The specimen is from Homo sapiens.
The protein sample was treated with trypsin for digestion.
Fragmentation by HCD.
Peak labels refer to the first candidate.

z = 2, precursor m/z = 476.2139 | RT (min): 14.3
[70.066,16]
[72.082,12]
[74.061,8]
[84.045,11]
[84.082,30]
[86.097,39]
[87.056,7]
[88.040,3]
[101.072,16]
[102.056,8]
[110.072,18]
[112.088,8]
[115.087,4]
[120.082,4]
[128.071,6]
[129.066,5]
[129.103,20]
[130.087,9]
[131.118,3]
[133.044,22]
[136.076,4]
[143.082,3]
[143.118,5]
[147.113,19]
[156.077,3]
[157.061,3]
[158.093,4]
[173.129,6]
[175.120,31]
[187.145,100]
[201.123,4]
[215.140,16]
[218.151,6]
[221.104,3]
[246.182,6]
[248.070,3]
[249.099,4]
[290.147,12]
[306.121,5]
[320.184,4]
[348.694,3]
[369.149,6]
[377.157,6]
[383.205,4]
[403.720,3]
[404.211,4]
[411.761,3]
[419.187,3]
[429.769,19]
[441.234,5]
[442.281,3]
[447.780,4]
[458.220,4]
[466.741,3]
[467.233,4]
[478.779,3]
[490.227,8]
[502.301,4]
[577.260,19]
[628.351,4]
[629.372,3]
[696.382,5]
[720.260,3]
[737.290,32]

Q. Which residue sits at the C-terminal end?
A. Arginine (R)

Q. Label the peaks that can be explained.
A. 175.120 is y1+ +R, 290.147 is y2+ +D, 419.187 is y3+ +E, 490.227 is y4+ +A, 577.260 is y5+ +S, 737.290 is y6+ +C(cam), 369.149 is y6++, 215.140 is b2+ +TL, 158.093 is y1-NH3+, 720.260 is y6-NH3+, 74.061 is a1+, 187.145 is a2+, 248.070 is int(C(cam)S), 84.045 is Imm-E-H2O, 86.097 is Imm-L/I, 88.040 is Imm-D, 102.056 is Imm-E, 112.088 is Imm-R-NH3, 133.044 is Imm-C(cam)

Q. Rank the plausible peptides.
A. TLC(cam)SAEDR (near certain, 99%)

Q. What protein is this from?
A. DENN domain-containing protein 3 (DENND3, A2RUS2), residues 1172 to 1179.